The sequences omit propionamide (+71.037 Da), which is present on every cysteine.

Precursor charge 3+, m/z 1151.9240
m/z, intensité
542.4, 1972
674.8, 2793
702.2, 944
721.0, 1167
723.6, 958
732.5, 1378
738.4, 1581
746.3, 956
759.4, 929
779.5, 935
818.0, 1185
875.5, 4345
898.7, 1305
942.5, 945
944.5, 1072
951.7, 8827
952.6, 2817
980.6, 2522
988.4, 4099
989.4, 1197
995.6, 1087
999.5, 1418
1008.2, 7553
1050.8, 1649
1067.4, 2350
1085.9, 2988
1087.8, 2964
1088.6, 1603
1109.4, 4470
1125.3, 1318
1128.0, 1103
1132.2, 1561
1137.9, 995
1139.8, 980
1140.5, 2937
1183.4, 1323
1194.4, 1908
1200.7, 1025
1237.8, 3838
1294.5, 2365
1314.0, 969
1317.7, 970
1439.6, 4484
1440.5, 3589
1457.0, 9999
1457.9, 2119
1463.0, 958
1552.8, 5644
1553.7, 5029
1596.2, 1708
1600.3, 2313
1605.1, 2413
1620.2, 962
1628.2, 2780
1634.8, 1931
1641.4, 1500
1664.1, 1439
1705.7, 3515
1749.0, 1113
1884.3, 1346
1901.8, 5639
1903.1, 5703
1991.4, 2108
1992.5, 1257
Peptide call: KAGPSTPVEISGLSDIPVAGDDFIVLENEKEAR
Estimated confidence: very strong, 99%
Modifications: none
Chemical formula: C151H245N39O53
Precursor error: -5.0 ppm
Explained intensity: 61%
Cleavages seen: 14 of 32
Source protein: Translation initiation factor IF-2 (infB, A0A2A5TGH2)
Position in protein: 537-569
Order not fixed by the main ion series: K1-A2, G3-T6, P7-V8, G12-D15, P17-V18, G20-F23, I24-V25, L26-E27, N28-E31, A32-R33
Peaks accounted for:
y27++ 1457.0
y17++ 951.7
y18++ 1008.2
b16 1552.8
y17 1901.8
b16 13C 1553.7
b15 1439.6
y20++ or y32+++ 1109.4
y8 988.4
y23++ 1237.8
b15 13C 1440.5
y15 1705.7
y31+++ 1085.9
y31++ 1628.2
b10 980.6
b31++ 1605.1
y24++ 1294.5
b11 1067.4
y14 1634.8
y22++ 1194.4
b8 738.4
y8 13C 989.4
y14++ 818.0
b18 1749.0
b23++ 1128.0
y10 1200.7
y6 746.3
y17-H2O++ 942.5

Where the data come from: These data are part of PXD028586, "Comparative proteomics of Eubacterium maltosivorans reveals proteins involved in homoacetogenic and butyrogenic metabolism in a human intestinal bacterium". Source species: Eubacterium maltosivorans. The sample was digested using trypsin. Precursors were fragmented using CID; instrument: LTQ Orbitrap. Fragments were measured at unit resolution, so match them within 0.5 m/z.